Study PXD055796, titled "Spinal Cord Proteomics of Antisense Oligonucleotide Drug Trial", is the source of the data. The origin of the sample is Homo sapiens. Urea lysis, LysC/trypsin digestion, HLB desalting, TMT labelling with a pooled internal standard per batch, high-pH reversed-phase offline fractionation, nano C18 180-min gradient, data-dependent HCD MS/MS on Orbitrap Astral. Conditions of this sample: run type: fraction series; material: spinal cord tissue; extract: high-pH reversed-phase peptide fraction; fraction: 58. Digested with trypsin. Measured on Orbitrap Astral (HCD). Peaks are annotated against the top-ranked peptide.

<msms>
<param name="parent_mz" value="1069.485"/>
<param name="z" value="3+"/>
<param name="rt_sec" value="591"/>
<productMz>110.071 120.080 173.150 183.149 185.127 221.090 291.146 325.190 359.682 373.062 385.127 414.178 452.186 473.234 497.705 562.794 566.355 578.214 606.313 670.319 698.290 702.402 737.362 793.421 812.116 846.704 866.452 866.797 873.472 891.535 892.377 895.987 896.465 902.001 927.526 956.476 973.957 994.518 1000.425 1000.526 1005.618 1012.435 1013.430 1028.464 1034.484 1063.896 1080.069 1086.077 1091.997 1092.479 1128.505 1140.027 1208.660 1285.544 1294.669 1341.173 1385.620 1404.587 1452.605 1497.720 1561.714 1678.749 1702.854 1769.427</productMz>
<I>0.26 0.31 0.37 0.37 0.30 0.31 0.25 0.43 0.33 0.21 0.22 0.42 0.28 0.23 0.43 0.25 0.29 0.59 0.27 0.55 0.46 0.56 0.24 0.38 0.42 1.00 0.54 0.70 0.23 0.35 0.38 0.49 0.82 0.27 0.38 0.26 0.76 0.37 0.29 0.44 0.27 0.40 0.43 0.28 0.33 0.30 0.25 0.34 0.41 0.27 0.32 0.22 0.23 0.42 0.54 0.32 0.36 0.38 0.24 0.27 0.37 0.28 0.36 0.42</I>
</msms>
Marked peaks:
mz,ion
110.071,imm. H
120.080,imm. F
737.362,b4
892.377,y11-H2O
1012.435,b6
1013.430,b6 isotope
1092.479,b16++
1140.027,b17-H2O++
1285.544,b8
1385.620,b24++
1452.605,b10-H2O
Interpretation: [+304.2071]-ESESC[+57.0215]DC[+57.0215]LQGFQLTHSLGGGTGSGM[+15.9949]GTL
Estimated confidence: uncertain
Observed mass: 3205.433 Da